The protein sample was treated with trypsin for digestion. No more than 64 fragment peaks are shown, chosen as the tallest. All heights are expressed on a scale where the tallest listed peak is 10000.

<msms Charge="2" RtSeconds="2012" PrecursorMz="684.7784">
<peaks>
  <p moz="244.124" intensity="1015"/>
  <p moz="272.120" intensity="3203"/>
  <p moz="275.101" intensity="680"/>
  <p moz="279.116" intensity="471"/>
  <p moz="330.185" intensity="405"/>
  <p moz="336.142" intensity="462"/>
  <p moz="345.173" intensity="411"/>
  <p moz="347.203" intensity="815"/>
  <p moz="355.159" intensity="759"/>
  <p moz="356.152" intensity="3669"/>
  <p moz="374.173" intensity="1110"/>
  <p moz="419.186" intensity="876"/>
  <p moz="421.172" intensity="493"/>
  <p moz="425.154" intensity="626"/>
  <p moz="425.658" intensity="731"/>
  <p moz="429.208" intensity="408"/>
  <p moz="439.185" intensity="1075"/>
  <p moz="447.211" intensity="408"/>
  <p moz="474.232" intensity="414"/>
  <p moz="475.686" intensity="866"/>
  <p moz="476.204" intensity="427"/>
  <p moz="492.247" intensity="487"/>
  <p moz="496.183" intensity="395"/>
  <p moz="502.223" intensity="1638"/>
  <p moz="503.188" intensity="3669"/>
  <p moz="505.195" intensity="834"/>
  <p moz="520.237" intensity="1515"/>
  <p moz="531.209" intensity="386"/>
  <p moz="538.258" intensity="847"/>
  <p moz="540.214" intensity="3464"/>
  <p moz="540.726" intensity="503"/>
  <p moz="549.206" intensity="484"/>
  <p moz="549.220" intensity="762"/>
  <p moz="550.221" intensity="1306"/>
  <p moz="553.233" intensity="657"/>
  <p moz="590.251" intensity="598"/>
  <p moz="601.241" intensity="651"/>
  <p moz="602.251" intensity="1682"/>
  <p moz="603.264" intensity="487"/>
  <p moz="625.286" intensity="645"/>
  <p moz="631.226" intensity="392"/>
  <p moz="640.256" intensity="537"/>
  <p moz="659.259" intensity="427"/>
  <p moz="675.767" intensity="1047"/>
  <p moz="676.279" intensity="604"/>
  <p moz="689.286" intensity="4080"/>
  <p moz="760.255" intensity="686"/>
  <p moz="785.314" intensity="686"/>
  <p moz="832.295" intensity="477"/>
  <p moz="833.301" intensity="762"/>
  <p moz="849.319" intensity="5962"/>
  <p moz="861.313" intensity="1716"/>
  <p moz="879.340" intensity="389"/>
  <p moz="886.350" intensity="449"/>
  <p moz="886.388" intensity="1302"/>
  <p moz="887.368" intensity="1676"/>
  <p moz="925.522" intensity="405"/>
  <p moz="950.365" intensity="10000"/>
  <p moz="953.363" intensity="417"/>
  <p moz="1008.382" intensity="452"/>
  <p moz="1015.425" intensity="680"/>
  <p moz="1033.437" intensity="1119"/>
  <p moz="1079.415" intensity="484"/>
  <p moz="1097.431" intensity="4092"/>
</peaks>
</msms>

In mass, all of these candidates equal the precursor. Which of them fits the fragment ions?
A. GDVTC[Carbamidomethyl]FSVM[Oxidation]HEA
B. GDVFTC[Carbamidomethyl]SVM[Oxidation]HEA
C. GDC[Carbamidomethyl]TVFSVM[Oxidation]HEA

Answer: B
Matched b and y ions per candidate: 8 for A, 13 for B and 5 for C.

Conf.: 0.99
Marked peaks: a3+ (244.124); b3+ (272.120); y6-H2O++ (336.142); y3+ (356.152); b4+ (419.186); y8++ (475.686); int(FTC[Carbamidomethyl]S) (496.183); b5-H2O+ (502.223); y4+ (503.188); b5+ (520.237); y5-CH4SO+ (538.258); y9-H2O++ (540.214); y9++ (549.220); y5+ (602.251); y6-CH4SO+ (625.286); b11++ (640.256); parent-H2O++ (675.767); y6+ (689.286); y7-CH4SO+ (785.314); y7+ (849.319); y8+ (950.365); y9-CH4SO+ (1033.437); y9-H2O+ (1079.415); y9+ (1097.431)